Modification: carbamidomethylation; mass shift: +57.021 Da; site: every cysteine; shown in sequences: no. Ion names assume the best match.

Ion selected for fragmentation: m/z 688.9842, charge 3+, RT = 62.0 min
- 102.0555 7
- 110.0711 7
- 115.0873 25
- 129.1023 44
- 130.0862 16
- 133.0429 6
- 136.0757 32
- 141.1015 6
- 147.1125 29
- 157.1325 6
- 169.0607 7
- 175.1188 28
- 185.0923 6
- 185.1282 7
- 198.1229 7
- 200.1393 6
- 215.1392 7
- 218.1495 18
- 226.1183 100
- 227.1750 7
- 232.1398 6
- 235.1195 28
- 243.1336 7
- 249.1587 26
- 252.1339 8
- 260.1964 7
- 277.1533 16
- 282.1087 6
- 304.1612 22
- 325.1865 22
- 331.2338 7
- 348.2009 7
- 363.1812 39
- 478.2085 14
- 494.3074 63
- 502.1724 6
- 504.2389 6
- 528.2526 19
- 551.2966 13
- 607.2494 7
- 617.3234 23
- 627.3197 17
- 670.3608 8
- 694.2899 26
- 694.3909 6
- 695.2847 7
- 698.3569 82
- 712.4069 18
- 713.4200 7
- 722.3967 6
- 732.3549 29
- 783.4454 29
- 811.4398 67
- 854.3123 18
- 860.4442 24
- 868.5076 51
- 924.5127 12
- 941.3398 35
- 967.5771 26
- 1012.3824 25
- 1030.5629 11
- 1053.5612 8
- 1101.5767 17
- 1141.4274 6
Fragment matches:
175.1188	y1
232.1398	y2
363.1812	y3
478.2085	y4
607.2494	y5
854.3123	y7
941.3398	y8
1012.3824	y9
1141.4274	y10
528.2526	b4
627.3197	b5
698.3569	b6
811.4398	b7
1053.5612	b9
670.3608	a6
783.4454	a7
102.0555	Imm-E
133.0429	Imm-C(cam)
Leading candidate: NRQEVAILEASCSEDMGR (confident, 99%)
Precursor mass error: -2.7 ppm
Backbone bonds with an ion: 13 of 17
Protein: Actin filament-associated protein 1-like 1 (AFAP1L1, Q8TED9)
Position in protein: 485-502
Species: Homo sapiens
Order not shown by the fragments: N1-E4, C12-S13

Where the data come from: Biological source: Homo sapiens. Sample conditions: strain: HUVEC (primary human umbilical vein endothelial cells); material: endothelial cells; treatment: interleukin 1-beta; extract: nuclear protein fraction; method: label-free DDA, Q Exactive. The sample was digested using trypsin. Spectra were acquired by HCD fragmentation.